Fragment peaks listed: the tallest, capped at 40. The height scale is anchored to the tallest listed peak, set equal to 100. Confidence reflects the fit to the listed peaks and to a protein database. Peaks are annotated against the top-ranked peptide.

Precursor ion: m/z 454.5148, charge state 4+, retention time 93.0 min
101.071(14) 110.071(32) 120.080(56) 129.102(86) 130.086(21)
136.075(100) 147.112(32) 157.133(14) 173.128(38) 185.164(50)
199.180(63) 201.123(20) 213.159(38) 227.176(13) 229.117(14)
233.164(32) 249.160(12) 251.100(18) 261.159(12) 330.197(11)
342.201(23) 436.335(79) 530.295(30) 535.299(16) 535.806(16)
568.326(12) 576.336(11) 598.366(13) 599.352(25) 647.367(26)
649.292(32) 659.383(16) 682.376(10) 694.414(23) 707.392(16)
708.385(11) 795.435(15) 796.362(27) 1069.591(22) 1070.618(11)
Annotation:
110.071	immonium H
129.102	y1-H2O
130.086	y1-NH3
136.075	immonium Y
147.112	y1
199.180	a2
227.176	b2
330.197	y5^2
342.201	b3
530.295	y13^3
535.299	y9^2
599.352	y10^2
647.367	b11^2
659.383	y5
1069.591	y9
Best candidate: LLDYIKPDVVHVLYK (99%)
Modifications: none | Molecular formula: C88H139N19O22 | Mass error: -2.3 ppm | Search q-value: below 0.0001

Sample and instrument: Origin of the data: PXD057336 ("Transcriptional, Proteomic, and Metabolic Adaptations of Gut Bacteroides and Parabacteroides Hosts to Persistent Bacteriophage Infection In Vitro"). Proteins were subjected to digestion with trypsin. Acquisition details: instrument Orbitrap Exploris 480, fragmentation HCD.